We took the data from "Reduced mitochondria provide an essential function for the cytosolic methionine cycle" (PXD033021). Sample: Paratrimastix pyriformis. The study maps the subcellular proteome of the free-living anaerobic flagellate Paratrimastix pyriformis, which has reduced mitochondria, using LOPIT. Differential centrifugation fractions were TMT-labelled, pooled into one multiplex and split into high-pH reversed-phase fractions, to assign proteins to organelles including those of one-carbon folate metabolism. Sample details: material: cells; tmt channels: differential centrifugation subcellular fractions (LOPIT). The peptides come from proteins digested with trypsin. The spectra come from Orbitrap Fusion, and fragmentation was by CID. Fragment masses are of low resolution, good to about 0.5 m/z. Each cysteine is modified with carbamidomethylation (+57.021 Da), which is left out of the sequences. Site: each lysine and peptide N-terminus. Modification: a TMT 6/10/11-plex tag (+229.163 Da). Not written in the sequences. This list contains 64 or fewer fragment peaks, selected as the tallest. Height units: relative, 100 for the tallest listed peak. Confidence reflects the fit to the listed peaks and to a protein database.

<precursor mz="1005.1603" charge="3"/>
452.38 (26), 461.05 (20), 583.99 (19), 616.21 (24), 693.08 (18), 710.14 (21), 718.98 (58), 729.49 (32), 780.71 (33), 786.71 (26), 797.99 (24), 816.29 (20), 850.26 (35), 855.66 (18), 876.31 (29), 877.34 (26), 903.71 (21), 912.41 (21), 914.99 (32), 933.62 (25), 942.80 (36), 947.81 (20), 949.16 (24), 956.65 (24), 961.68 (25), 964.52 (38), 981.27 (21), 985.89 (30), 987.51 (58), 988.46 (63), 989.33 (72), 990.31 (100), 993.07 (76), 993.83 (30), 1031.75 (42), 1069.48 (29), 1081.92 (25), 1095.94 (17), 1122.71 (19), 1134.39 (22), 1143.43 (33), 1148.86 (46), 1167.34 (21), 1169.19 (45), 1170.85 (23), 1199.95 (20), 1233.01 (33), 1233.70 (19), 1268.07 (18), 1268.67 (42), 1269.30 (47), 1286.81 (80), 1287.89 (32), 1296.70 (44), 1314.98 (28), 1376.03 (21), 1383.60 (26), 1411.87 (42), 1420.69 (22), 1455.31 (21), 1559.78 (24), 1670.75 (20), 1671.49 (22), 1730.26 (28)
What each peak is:
y5 616.21
y6 +L 729.49
y7 +F 876.31
y8 +L 989.33
y11 +PTV 1286.81
y14 +TN[Deamidated]G 1559.78
y14++ 780.71
y15++ +A 816.29
b8 1296.70
b9 +S 1383.60
b12 +ATN[Deamidated] 1670.75
b17++ 1069.48
b18++ +F 1143.43
b19++ +L 1199.95
b13-H2O++ 855.66
y11 iso1 1287.89
Possible sequences:
  YPWCEMAESATN[Deamidated]GPTVLFLQELAR - strong
Mods: deamidation on N12; Chemical formula: C132[13C]4H206N31[15N]O41S2; Theoretical neutral mass: 3012.4564 Da; Precursor error: +0.9 ppm; Explained intensity: 26%; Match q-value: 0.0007